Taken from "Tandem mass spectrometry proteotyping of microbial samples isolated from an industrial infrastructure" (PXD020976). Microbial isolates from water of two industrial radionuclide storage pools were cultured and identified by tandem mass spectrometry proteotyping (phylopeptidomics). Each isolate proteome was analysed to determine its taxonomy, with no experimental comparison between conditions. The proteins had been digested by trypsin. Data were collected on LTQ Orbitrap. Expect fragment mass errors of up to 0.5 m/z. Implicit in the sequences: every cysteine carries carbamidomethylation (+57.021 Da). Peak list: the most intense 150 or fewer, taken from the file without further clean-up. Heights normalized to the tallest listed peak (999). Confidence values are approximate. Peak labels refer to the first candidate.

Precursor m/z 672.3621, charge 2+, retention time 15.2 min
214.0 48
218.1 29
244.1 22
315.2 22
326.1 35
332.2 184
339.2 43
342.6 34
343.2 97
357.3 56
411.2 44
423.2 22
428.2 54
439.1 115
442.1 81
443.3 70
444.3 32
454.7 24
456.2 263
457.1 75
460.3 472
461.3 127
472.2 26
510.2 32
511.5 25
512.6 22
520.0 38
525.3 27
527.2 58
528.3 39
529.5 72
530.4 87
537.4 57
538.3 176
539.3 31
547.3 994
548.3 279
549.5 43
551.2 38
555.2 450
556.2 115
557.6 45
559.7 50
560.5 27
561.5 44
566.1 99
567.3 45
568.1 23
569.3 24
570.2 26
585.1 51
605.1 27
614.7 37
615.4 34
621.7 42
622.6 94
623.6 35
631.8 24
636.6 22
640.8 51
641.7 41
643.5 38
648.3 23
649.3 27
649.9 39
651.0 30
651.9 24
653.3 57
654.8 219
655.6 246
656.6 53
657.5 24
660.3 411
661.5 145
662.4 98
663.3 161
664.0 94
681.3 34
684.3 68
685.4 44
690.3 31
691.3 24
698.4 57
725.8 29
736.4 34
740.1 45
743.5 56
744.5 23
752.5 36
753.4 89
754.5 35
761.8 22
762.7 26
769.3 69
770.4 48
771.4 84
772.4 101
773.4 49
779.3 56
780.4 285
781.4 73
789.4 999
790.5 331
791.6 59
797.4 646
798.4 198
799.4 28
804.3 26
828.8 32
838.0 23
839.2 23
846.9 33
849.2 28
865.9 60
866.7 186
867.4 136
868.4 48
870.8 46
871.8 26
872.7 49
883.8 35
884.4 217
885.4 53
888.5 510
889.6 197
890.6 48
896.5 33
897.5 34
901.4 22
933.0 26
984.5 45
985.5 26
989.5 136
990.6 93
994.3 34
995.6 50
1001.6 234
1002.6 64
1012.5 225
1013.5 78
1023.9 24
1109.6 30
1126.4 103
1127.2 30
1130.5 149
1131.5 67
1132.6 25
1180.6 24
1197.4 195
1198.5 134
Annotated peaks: 214.0 (b2+); 218.1 (y2+); 326.1 (b3-NH3+); 332.2 (y3+); 343.2 (b3+); 428.2 (a4+); 456.2 (b4+); 457.1 (b4+ isotope); 460.3 (y4+); 461.3 (y4+ isotope); 538.3 (b5-NH3+); 539.3 (b5-NH3+ isotope); 547.3 (y5+); 548.3 (y5+ isotope); 555.2 (b5+); 556.2 (b5+ isotope); 660.3 (y6+); 661.5 (y6+ isotope); 663.3 (prec-H2O++); 684.3 (b6+); 772.4 (y7-NH3+); 773.4 (y7-NH3+ isotope); 780.4 (b7-NH3+); 781.4 (b7-NH3+ isotope); 789.4 (y7+); 790.5 (y7+ isotope); 797.4 (b7+); 798.4 (b7+ isotope); 884.4 (b8+); 885.4 (b8+ isotope); 888.5 (y8+); 889.6 (y8+ isotope); 1001.6 (y9+); 1002.6 (y9+ isotope); 1012.5 (b9+); 1013.5 (b9+ isotope); 1126.4 (b10+); 1127.2 (b10+ isotope); 1130.5 (y10+); 1131.5 (y10+ isotope); 1180.6 (b11-NH3+)
Top candidate: VNELVELSQNAK 0.99
Modifications: none
Elemental formula: C57H98N16O21
Error: +0.3 ppm
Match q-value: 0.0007
Source protein: 2-methylcitrate dehydratase (LEL_07202, A0A168FI10)
Location: 521-532
Observed mass: 1342.710 Da
Stretches of unproven order: V1-N2, A11-K12